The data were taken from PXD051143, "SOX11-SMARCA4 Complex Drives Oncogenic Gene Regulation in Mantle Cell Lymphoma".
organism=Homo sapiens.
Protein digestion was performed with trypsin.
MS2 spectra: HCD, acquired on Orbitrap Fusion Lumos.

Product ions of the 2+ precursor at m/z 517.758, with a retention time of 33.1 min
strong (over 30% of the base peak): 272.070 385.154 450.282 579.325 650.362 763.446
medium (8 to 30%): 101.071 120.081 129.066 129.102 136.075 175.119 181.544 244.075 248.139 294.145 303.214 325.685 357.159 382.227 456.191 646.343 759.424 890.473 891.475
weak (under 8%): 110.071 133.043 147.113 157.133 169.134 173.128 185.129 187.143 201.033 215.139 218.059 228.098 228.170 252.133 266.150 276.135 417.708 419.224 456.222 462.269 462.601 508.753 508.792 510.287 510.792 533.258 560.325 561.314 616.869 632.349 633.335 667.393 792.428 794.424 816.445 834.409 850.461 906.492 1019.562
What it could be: {"(-17.03)-QC(+57.02)LAEFKR": "99%"}
Modifications: cyclisation to pyroglutamate on the N-terminus and carbamidomethylation on C2; Formula: C45H71N13O13S; Cleavages seen: 6 of 7; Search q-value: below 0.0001; From protein: Probable rRNA-processing protein EBP2 (EBNA1BP2, Q99848); Position in protein: 55-62; Residues whose order the peaks leave open: Q1-C2
Assignments:
y5	650.362
y4	579.325
b3	385.154
b2	272.070
y3	450.282
y6	763.446
y1	175.119
y6++	382.227
b4	456.191
a3	357.159
a2	244.075
y5++	325.685
immonium F	120.081
y2	303.214
immonium Q	101.071
y5-H2O	632.349
y4-H2O	561.314
int. LA	185.129
prec-H2O++	508.753
int. LA-CO	157.133
y5-NH3	633.335
immonium C(cam)	133.043